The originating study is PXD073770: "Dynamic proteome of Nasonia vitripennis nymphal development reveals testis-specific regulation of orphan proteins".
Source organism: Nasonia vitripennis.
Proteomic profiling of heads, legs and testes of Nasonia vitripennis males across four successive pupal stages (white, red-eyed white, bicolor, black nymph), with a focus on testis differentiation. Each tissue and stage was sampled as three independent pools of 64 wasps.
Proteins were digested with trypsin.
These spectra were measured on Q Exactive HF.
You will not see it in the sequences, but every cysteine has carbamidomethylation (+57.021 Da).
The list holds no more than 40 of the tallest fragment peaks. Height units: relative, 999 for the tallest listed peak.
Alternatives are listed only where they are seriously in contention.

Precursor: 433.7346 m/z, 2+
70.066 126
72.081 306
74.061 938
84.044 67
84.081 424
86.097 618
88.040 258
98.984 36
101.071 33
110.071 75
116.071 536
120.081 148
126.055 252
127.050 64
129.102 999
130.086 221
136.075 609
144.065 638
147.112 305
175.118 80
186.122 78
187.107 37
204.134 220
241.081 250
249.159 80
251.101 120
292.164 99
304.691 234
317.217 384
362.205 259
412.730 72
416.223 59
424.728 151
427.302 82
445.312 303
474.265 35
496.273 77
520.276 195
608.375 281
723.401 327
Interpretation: (+42.01)-TDYKLGK
Certainty: highly likely, 95%
Runners-up: (+42.01)-TDYKIGK [less likely, 5%]
The sequence fits with Ile and with Leu.
Formula: C39H63N9O13
Calculated mass: 865.4545 Da
Precursor mass error: +0.1 ppm
Explained intensity: 84%
Backbone bonds with an ion: 6 of 6
Labelled peaks (first sequence): 74.06 imm(T) | 84.08 imm(K-NH3) | 86.10 imm(L/I) | 88.04 imm(D) | 116.07 a_1 | 129.10 y_1-H2O | 130.09 y_1-NH3 | 136.08 imm(Y) | 144.07 b_1 | 147.11 y_1 | 186.12 y_2-H2O | 187.11 y_2-NH3 | 204.13 y_2 | 241.08 b_2-H2O | 292.16 int. YK | 304.69 y_5²⁺ | 317.22 y_3 | 362.21 y_6²⁺ | 424.73 parent-H2O²⁺ | 427.30 y_4-H2O | 445.31 y_4 | 520.28 int. DYKL | 608.38 y_5 | 723.40 y_6